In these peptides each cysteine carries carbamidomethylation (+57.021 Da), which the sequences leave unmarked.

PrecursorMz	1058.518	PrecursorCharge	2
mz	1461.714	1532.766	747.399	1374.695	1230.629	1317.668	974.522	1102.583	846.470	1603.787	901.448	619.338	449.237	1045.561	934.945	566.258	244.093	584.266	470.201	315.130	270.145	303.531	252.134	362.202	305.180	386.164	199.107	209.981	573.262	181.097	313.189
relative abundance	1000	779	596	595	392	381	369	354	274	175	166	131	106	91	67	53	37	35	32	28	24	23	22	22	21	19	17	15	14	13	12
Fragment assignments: 305.180 -> y3 +GTK | 362.202 -> y4 +G | 449.237 -> y5 +S | 619.338 -> y7 +GL | 747.399 -> y9 +GA | 846.470 -> y10 +V | 974.522 -> y12 +GA | 1045.561 -> y13 +A | 1102.583 -> y14 +G | 1230.629 -> y16 +GA | 1317.668 -> y17 +S | 1374.695 -> y18 +G | 1461.714 -> y19 +S | 1532.766 -> y20 +A | 1603.787 -> y21 +A | 901.448 -> y23(2+) +PT | 244.093 -> b3 +ADG | 315.130 -> b4 +A | 584.266 -> b7 +PTA | 566.258 -> b7-18 | 181.097 -> PT-18 internal | 199.107 -> PT internal | 252.134 -> APT-18 internal | 270.145 -> APT internal
Assignment: ADGAPTAASGSGAGAGAVGAGLSGGTK
How sure: confident, 99%
Alternative assignments: none close
Molecular formula: C85H142N28O35; Calculated mass: 2115.0192 Da; Backbone bonds with an ion: 17 of 26; Source protein: Ubiquitin thioesterase OTU (CHLRE_06g274700v5, A0A2K3DNK4); Taxon: Chlamydomonas reinhardtii; Precursor neutral mass: 2115.021 Da; Residues whose order the peaks leave open: A1-G3, P5-T6, G12-A13, G16-A17, G19-A20, G21-L22, G25-K27

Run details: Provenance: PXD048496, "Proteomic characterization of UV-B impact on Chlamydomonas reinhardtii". Sample organism: Chlamydomonas reinhardtii. Sample details: material: cells, membrane-enriched pellet; treatment: control (UV-B blocked); time: 16 h; medium: High Salt Medium. Digested with trypsin. Instrument for these spectra: Q Exactive HF.